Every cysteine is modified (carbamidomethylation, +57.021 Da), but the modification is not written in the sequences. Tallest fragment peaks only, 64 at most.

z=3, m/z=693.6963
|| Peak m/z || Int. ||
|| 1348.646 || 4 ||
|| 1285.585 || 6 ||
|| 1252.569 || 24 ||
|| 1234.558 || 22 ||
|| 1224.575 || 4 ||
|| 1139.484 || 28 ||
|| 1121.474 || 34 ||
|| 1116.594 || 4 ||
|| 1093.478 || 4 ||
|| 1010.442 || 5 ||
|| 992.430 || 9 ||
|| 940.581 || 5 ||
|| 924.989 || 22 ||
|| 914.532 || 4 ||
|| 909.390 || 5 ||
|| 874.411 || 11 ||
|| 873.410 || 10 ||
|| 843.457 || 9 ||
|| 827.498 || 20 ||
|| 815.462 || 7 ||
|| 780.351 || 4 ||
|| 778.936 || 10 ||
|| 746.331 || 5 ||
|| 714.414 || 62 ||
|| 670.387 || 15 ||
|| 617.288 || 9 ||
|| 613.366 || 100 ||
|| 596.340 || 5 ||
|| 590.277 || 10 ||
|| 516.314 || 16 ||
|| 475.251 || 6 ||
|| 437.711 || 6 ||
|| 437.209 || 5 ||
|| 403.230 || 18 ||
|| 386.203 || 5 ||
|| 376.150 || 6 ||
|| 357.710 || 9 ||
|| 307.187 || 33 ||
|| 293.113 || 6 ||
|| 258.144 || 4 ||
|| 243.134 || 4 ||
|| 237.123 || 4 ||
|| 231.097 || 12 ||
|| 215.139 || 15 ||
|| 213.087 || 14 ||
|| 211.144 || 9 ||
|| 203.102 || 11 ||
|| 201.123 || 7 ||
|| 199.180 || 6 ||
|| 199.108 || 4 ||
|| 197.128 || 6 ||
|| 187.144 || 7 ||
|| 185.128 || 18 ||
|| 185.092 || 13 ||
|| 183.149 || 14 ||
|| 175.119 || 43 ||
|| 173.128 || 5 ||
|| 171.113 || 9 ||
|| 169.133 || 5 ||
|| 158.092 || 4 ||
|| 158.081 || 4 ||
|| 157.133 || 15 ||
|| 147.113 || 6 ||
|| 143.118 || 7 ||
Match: ETYETRTEELITPILDR
Est. probability: 99%
Other contenders: none close
Modifications: none | Monoisotopic mass: 2078.0532 Da | Error: +6.7 ppm | Cleavages seen: 12 of 16 | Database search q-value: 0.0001 | Order taken from the database: E1-T2, T5-R6, T7-E8, L15-D16
Identified fragments:
m/z 175.119: y1
m/z 403.230: y3
m/z 516.314: y4
m/z 613.366: y5
m/z 307.187: y5++
m/z 714.414: y6
m/z 357.710: y6++
m/z 827.498: y7
m/z 940.581: y8
m/z 778.936: y13++
m/z 843.457: y14++
m/z 924.989: y15++
m/z 231.097: b2
m/z 780.351: b6
m/z 1010.442: b8
m/z 1139.484: b9
m/z 1252.569: b10
m/z 158.092: y1-NH3
m/z 386.203: y3-NH3
m/z 596.340: y5-NH3
m/z 213.087: b2-H2O
m/z 376.150: b3-H2O
m/z 992.430: b8-H2O
m/z 1121.474: b9-H2O
m/z 1234.558: b10-H2O
m/z 203.102: a2
m/z 1224.575: a10
m/z 171.113: int. TP-CO
m/z 183.149: int. PI-CO
m/z 187.144: int. IT-CO
m/z 197.128: int. IT-H2O
m/z 199.108: int. TP
m/z 211.144: int. PI
m/z 215.139: int. IT
m/z 243.134: int. EL
m/z 293.113: int. YE

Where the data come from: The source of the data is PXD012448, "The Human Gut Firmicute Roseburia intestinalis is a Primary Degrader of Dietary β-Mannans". Sample from Roseburia intestinalis L1-82. The sample: strain: L1-82; genome: PRJNA30005; medium: YCFA with 0.5% glucose; time: mid-exponential phase. The proteins were cleaved with trypsin. Instrument: Q Exactive (fragmentation by HCD).